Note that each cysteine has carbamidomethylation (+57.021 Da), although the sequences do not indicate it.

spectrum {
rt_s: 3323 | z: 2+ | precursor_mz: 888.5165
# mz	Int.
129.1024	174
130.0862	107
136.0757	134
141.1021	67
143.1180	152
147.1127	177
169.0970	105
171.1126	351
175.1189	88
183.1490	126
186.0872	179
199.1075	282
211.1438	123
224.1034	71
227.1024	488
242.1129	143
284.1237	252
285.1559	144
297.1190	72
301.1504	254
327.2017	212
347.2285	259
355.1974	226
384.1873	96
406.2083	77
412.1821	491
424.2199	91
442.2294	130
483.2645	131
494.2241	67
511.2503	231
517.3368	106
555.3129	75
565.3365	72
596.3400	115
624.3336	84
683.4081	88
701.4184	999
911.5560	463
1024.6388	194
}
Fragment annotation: 129.1024 is y1-18; 130.0862 is y1-17; 143.1180 is a2; 147.1127 is y1; 171.1126 is b2; 224.1034 is PSG-18 internal; 242.1129 is PSG internal; 284.1237 is PEG internal; 285.1559 is GQV internal; 347.2285 is y3; 355.1974 is IPSG internal; 412.1821 is PEGQ internal; 442.2294 is PSGIS internal; 511.2503 is PEGQV internal; 517.3368 is y5; 555.3129 is PSGISL internal; 565.3365 is PIPSGI internal; 624.3336 is PEGQVL internal; 683.4081 is y7-18; 701.4184 is y7; 911.5560 is y9; 1024.6388 is y10
Putative peptide: VAAPEGQVLPIPSGISLK (0.90)
Modifications: none
Molecular formula: C81H138N20O24
Calculated mass: 1775.0193 Da
Precursor mass error: -0.5 ppm
Cleavages seen: 7 of 17
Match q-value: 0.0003
Order not shown by the fragments: V1-A2, A3-V8, P10-I11, P12-S13, G14-I15, S16-L17

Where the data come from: The peptides come from proteins digested with trypsin. Dissociation method: HCD.